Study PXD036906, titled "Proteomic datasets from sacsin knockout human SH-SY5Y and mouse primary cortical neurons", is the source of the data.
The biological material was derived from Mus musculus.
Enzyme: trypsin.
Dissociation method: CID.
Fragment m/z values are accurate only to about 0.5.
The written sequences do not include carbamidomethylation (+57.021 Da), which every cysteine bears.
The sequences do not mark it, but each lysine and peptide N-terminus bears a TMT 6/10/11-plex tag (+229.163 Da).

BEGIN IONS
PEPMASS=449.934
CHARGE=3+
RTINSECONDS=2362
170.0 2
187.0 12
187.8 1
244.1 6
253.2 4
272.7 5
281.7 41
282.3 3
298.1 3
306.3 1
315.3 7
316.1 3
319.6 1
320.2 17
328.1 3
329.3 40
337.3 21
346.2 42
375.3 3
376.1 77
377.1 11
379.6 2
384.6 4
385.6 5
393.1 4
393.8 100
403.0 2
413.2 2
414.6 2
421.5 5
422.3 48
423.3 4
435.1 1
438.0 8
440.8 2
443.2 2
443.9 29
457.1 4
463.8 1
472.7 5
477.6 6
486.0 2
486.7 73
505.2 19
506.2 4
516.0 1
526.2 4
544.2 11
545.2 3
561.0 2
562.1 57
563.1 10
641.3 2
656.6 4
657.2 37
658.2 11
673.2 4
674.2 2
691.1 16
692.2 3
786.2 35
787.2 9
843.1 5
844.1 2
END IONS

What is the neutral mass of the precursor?
With 1.00728 as the proton mass, (m/z − 1.00728) × 3 = 1346.780 Da.

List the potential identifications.
VQSLEGEK
Reliability: high, 99%

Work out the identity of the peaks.
y2++ 253.2, y3++ 281.7, b4-H2O++ 320.2, b4++ 329.3, y4-H2O++ 337.3, y4++ 346.2, y1+ 376.1, y1+ iso1 377.1, b5-H2O++ 384.6, b5++ 393.8, b6++ 422.3, p-H2O+++ 443.9, b2+ 457.1, b7-H2O++ 477.6, b7++ 486.7, y2+ 505.2, y2+ iso1 506.2, b3-H2O+ 526.2, b3+ 544.2, y3+ 562.1, y3+ iso1 563.1, b4+ 657.2, b4+ iso1 658.2, y4-H2O+ 673.2, y4-H2O+ iso1 674.2, y4+ 691.1, y4+ iso1 692.2, b5+ 786.2, b5+ iso1 787.2

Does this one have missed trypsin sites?
Missed sites: 0.